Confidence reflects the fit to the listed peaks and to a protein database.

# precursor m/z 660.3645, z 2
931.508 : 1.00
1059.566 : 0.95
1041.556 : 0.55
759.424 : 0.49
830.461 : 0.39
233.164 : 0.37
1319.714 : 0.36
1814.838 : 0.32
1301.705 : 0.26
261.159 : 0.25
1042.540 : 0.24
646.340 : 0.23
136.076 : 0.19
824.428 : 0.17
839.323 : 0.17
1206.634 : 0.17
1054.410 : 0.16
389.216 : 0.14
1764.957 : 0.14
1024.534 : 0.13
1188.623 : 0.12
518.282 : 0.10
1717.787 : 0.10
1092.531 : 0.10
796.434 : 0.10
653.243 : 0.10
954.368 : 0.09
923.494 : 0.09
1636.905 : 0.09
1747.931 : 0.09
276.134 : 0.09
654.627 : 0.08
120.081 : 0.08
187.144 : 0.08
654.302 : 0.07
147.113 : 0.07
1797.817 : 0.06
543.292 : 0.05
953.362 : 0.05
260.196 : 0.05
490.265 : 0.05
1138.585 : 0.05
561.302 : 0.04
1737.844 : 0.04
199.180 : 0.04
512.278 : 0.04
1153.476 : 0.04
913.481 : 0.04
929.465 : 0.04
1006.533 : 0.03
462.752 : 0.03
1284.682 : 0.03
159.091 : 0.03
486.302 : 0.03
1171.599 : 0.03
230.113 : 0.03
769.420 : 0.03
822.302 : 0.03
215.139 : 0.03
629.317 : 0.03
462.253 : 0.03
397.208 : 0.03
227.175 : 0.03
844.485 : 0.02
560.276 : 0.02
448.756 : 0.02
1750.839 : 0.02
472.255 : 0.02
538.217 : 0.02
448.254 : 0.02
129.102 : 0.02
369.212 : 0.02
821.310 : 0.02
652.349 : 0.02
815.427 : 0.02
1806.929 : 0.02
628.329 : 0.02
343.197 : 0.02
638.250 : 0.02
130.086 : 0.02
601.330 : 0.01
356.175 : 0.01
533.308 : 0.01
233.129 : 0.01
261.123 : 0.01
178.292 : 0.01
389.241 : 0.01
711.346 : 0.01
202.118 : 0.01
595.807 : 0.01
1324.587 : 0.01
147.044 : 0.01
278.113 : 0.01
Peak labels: 147.113 = y1 +K | 260.196 = y2 +I | 389.241 = y3 +E | 518.282 = y4 +E | 646.340 = y5 +Q | 759.424 = y6 +L | 830.461 = y7 +A | 931.508 = y8 +T | 1059.566 = y9 +Q | 1206.634 = y10 +F | 261.159 = b2 +LF | 389.216 = b3 +Q | 490.265 = b4 +T | 561.302 = b5 +A | 129.102 = y1-H2O | 130.086 = y1-NH3 | 628.329 = y5-H2O | 629.317 = y5-NH3 | 1041.556 = y9-H2O | 1188.623 = y10-H2O | 472.255 = b4-H2O | 543.292 = b5-H2O | 913.481 = b8-H2O | 233.164 = a2 | 533.308 = a5 | 1319.714 = parent | 202.118 = internal QT-CO | 230.113 = internal QT | 276.134 = internal FQ | 120.081 = imm(F)
Proposed peptides: {"LFQTALQEEIK": 0.99}
Modifications: none | Elemental formula: C60H98N14O19 | Monoisotopic mass: 1318.7133 Da | Bonds covered: 10 of 10 | Neutral mass: 1318.714 Da | Stretches of unproven order: none

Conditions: In terms of species, the sample is from Mus musculus. Recorded for this sample: material: CD4+ effector T cells; extract: Strep-Tactin affinity purification of PD-1 complexes. Enzyme: trypsin. MS/MS acquired on Orbitrap Fusion Lumos. Fragments with a clear isotope pattern were recalculated as singly charged ions.